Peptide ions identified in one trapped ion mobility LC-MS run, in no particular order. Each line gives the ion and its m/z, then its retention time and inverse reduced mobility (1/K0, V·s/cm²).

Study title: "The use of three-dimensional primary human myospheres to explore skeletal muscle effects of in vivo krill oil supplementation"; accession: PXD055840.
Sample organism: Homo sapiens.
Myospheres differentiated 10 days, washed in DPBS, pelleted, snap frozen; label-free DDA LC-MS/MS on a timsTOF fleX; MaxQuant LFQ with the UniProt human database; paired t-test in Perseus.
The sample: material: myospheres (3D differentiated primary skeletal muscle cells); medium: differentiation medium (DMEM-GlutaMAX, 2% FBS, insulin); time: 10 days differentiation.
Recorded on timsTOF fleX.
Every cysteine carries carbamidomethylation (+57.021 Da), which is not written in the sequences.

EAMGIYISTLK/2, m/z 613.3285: 30.7 min, 1/K0 0.914
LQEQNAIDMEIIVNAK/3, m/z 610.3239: 33.2 min, 1/K0 0.865
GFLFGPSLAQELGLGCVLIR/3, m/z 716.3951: 42.1 min, 1/K0 0.956
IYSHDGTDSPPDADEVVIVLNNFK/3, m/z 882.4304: 38.3 min, 1/K0 0.960
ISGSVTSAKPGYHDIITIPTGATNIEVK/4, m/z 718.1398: 28.6 min, 1/K0 0.949
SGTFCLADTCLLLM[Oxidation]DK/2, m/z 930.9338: 36.3 min, 1/K0 1.126
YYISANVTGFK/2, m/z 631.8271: 27.3 min, 1/K0 0.914
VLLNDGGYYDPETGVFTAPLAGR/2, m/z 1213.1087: 36.2 min, 1/K0 1.261
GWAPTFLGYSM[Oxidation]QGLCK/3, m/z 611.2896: 34.5 min, 1/K0 0.881
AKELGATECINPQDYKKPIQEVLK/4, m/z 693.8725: 25.1 min, 1/K0 0.931
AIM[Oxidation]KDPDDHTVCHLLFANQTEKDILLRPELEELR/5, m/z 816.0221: 32.5 min, 1/K0 1.023
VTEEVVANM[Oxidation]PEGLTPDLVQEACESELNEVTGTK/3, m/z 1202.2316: 36.5 min, 1/K0 1.145
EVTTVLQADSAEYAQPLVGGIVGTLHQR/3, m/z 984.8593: 38.2 min, 1/K0 1.195
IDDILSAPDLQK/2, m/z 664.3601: 28.9 min, 1/K0 0.934
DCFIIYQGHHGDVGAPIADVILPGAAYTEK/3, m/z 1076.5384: 35.7 min, 1/K0 1.145
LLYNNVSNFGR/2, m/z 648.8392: 25.6 min, 1/K0 0.910
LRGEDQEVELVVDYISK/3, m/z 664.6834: 36.0 min, 1/K0 0.918
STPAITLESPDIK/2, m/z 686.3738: 26.3 min, 1/K0 0.944
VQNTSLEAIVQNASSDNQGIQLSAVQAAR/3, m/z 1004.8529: 35.4 min, 1/K0 1.050
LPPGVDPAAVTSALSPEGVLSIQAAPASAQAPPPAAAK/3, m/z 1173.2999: 39.6 min, 1/K0 1.259
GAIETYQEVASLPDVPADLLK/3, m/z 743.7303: 39.7 min, 1/K0 0.975
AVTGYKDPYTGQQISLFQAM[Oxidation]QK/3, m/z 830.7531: 28.5 min, 1/K0 0.926
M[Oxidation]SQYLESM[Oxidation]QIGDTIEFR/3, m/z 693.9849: 30.6 min, 1/K0 0.924
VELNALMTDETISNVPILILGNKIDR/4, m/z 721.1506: 42.0 min, 1/K0 0.956
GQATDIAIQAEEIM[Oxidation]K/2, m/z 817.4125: 25.4 min, 1/K0 1.038
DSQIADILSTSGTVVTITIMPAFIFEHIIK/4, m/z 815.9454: 42.2 min, 1/K0 1.003
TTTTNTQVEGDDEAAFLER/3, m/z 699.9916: 25.2 min, 1/K0 0.908
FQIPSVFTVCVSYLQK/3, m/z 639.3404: 41.5 min, 1/K0 0.903
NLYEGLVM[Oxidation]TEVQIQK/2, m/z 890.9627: 32.5 min, 1/K0 1.099
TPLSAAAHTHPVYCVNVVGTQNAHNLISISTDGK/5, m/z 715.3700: 28.2 min, 1/K0 0.939
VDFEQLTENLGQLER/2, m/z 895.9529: 38.4 min, 1/K0 1.068
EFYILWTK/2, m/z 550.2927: 35.6 min, 1/K0 0.863
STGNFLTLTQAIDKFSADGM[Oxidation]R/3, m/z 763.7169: 37.6 min, 1/K0 0.992
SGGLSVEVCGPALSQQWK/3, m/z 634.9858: 31.0 min, 1/K0 0.905
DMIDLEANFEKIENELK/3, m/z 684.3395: 41.8 min, 1/K0 0.900
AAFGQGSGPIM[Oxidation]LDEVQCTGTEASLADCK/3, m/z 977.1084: 31.1 min, 1/K0 1.085
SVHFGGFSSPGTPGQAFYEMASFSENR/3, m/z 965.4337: 37.1 min, 1/K0 1.003
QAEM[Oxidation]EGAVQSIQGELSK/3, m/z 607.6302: 24.4 min, 1/K0 0.875